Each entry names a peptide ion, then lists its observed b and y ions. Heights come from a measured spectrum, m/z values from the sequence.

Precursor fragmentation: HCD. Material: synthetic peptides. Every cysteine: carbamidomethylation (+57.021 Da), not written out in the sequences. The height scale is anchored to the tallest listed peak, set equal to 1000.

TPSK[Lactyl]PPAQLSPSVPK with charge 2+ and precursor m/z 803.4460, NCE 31
147.113 255 = y1 | 199.108 183 = b2 | 244.166 669 = y2 | 286.140 46 = b3 | 486.256 279 = b4 | 496.774 36 = b9++
527.319 55 = y5 | 540.290 34 = b10++ | 560.822 415 = y11++ | 583.309 11 = b5 | 614.351 31 = y6 | 632.333 6 = b12++
660.880 19 = y12++ | 727.435 29 = y7 | 730.393 10 = b14++ | 751.398 35 = b7 | 752.922 24 = y14++ | 855.493 43 = y8
879.457 45 = b8 | 926.531 44 = y9 | 992.541 5 = b9 | 1023.583 104 = y10 | 1079.573 33 = b10 | 1120.636 1000 = y11
1176.626 14 = b11 | 1320.752 8 = y12 | 1362.726 39 = b13 | 1407.784 29 = y13

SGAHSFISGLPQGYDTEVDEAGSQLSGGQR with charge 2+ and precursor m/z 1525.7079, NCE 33
175.119 201 = y1 | 353.157 726 = b4 | 360.199 99 = y3 | 417.220 173 = y4 | 440.189 832 = b5 | 504.252 257 = y5
587.257 1000 = b6 | 617.337 143 = y6 | 700.341 988 = b7 | 745.395 201 = y7 | 787.373 196 = b8 | 844.395 662 = b9
889.449 230 = y9 | 957.479 930 = b10 | 960.486 263 = y10 | 1089.528 651 = y11 | 1204.555 263 = y12 | 1303.624 113 = y13
1517.702 253 = b15 | 1533.714 286 = y15 | 1648.741 120 = y16

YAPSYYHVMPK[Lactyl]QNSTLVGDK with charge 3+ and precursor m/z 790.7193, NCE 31
147.113 602 = y1 | 235.108 1000 = b2 | 262.140 207 = y2 | 319.161 752 = y3 | 332.160 307 = b3 | 418.230 293 = y4
419.193 80 = b4 | 481.251 46 = y9++ | 531.314 118 = y5 | 581.309 65 = y10++ | 582.256 36 = b5 | 605.273 6 = b10++
629.836 891 = y11++ | 695.356 224 = y12++ | 719.393 215 = y7 | 813.419 80 = y14++ | 826.382 25 = b13++ | 833.436 929 = y8
882.378 154 = b7 | 961.495 234 = y9 | 981.446 86 = b8 | 1019.999 156 = y17++ | 1026.498 14 = b17++ | 1068.525 576 = y18++
1104.044 32 = y19++ | 1112.487 97 = b9 | 1161.611 142 = y10 | 1209.540 8 = b10 | 1258.664 501 = y11 | 1389.704 199 = y12

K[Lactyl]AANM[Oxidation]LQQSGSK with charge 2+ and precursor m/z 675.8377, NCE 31
147.113 194 = y1 | 234.145 184 = y2 | 272.160 1000 = b2 | 291.166 778 = y3 | 343.198 992 = b3 | 374.203 81 = y7++
378.198 882 = y4 | 457.241 236 = b4 | 506.257 485 = y5 | 530.758 53 = b9++ | 559.269 23 = b10++ | 604.276 74 = b5
634.315 411 = y6 | 747.400 360 = y7 | 845.419 155 = b7 | 894.435 158 = y8 | 973.477 147 = b8 | 1008.478 248 = y9
1079.515 923 = y10 | 1150.552 376 = y11 | 1204.563 36 = b11

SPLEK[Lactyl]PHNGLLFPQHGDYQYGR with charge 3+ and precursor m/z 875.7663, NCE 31
175.119 759 = y1 | 185.092 662 = b2 | 232.140 946 = y2 | 262.135 11 = y4++ | 298.176 317 = b3 | 314.171 77 = b5++
395.204 257 = y3 | 427.219 652 = b4 | 498.220 452 = y8++ | 562.249 12 = y9++ | 573.301 131 = b10++ | 610.776 670 = y10++
627.335 587 = b5 | 629.843 75 = b11++ | 684.310 133 = y11++ | 686.326 667 = y5 | 703.377 21 = b12++ | 724.388 12 = b6
797.394 28 = y13++ | 801.353 146 = y6 | 825.905 162 = y14++ | 861.446 41 = b7 | 884.462 15 = b15++ | 951.456 160 = y16++
995.433 491 = y8 | 999.982 827 = y17++ | 1032.511 32 = b9 | 1100.040 114 = y18++ | 1123.492 172 = y9 | 1145.595 120 = b10
1164.561 292 = y19++ | 1220.544 1000 = y10 | 1221.104 70 = y20++ | 1258.679 63 = b11 | 1367.613 230 = y11 | 1405.747 99 = b12
1502.800 25 = b13 | 1630.859 38 = b14 | 1650.802 8 = y14 | 1764.845 11 = y15

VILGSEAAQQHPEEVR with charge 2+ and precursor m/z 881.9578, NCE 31
175.119 170 = y1 | 213.160 604 = b2 | 274.187 275 = y2 | 326.244 78 = b3 | 383.265 59 = b4 | 403.230 76 = y3
470.297 14 = b5 | 511.754 19 = y8++ | 532.273 40 = y4 | 547.273 75 = y9++ | 582.791 76 = y10++ | 599.340 48 = b6
629.325 1000 = y5 | 647.313 21 = y11++ | 670.377 49 = b7 | 690.829 47 = y12++ | 719.339 193 = y13++ | 741.414 66 = b8
766.384 521 = y6 | 775.882 435 = y14++ | 832.424 44 = y15++ | 869.473 41 = b9 | 894.443 257 = y7 | 997.531 37 = b10
1022.501 223 = y8 | 1093.538 311 = y9 | 1134.590 94 = b11 | 1164.576 256 = y10 | 1293.618 101 = y11 | 1360.686 13 = b13
1380.650 74 = y12 | 1437.672 255 = y13 | 1489.728 33 = b14 | 1550.756 167 = y14 | 1588.797 15 = b15

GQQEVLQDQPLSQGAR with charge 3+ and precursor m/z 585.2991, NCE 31
175.119 157 = y1 | 186.087 274 = b2 | 259.638 9 = y5++ | 303.178 124 = y3 | 314.146 86 = b3 | 364.706 268 = y7++
431.236 101 = y4 | 443.188 137 = b4 | 518.268 464 = y5 | 542.257 163 = b5 | 606.820 4 = y11++ | 631.352 158 = y6
656.354 216 = y12++ | 728.405 1000 = y7 | 784.905 2 = y14++ | 856.464 93 = y8 | 898.427 12 = b8 | 971.490 290 = y9
1026.485 34 = b9 | 1099.549 41 = y10 | 1212.633 17 = y11 | 1236.622 1 = b11 | 1311.702 5 = y12

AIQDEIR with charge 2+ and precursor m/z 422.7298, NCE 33
175.119 308 = y1 | 185.128 130 = b2 | 288.203 417 = y2 | 313.187 8 = b3 | 330.669 12 = y5++ | 417.246 282 = y3
532.273 354 = y4 | 660.331 1000 = y5 | 773.415 32 = y6